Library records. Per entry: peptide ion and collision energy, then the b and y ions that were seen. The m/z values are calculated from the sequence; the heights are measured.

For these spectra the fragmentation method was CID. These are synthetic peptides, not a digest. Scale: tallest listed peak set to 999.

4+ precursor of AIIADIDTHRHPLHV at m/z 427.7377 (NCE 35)
185.128 43 b2
233.145 1 y4²⁺
253.486 3 y6³⁺
255.145 1 y2
298.213 5 b3
299.172 1 y7³⁺
301.674 1 y5²⁺
332.854 6 y8³⁺
368.229 1 y3
369.250 2 b4
369.537 2 b10³⁺
371.197 1 y9³⁺
379.725 1 y6²⁺
408.891 22 y10³⁺
415.223 1 b11³⁺
447.574 11 b12³⁺
465.282 2 y4
470.913 100 y12³⁺
475.751 3 b9²⁺
484.277 3 b5
485.269 1 b13³⁺
498.778 3 y8²⁺
508.607 999 y13³⁺
530.955 3 b14³⁺
546.302 18 y14³⁺
553.801 1 b10²⁺
556.291 2 y9²⁺
597.361 1 b6
602.341 1 y5
612.833 3 y10²⁺
622.331 1 b11²⁺
670.347 19 y11²⁺
670.857 19 b12²⁺
705.865 10 y12²⁺
712.388 3 b7
727.399 1 b13²⁺
758.442 1 y6
795.929 1 b14²⁺
818.950 1 y14²⁺

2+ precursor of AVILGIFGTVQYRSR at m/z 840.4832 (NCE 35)
262.151 82 y2
284.197 372 b3
397.281 94 b4
418.252 134 y3
454.302 524 b5
455.249 207 y7²⁺
483.759 91 y8²⁺
557.294 255 y9²⁺
567.386 235 b6
581.315 207 y4
613.836 194 y10²⁺
642.346 311 y11²⁺
698.888 674 y12²⁺
709.374 239 y5
714.455 110 b7
753.427 132 b14²⁺
755.430 679 y13²⁺
771.476 83 b8
808.442 999 y6
872.524 75 b9
909.490 134 y7
966.512 502 y8
971.592 58 b10
1099.651 40 b11
1113.580 567 y9
1226.664 114 y10
1262.714 26 b12
1283.686 387 y11
1396.770 127 y12
1418.815 195 b13
1505.848 210 b14
1509.854 10 y13

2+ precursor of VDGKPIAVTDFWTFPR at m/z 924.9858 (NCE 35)
272.124 14 b3
272.172 14 y2
400.219 29 b4
419.240 36 y3
441.258 1 b9²⁺
497.272 10 b5
520.288 45 y4
535.259 1 y8²⁺
572.306 1 b11²⁺
584.793 3 y9²⁺
610.356 56 b6
620.311 2 y10²⁺
665.346 3 b12²⁺
681.393 70 b7
706.367 59 y5
715.869 1 b13²⁺
725.380 85 y12²⁺
780.461 123 b8
837.930 2 b15²⁺
853.436 218 y6
875.452 29 y15²⁺
881.509 31 b9
968.462 82 y7
996.536 96 b10
1069.510 322 y8
1143.604 24 b11
1168.579 218 y9
1239.616 222 y10
1329.684 17 b12
1352.700 37 y11
1430.731 17 b13
1449.753 999 y12
1577.800 21 b14
1577.848 21 y13
1634.869 1 y14
1674.853 2 b15
1749.896 1 y15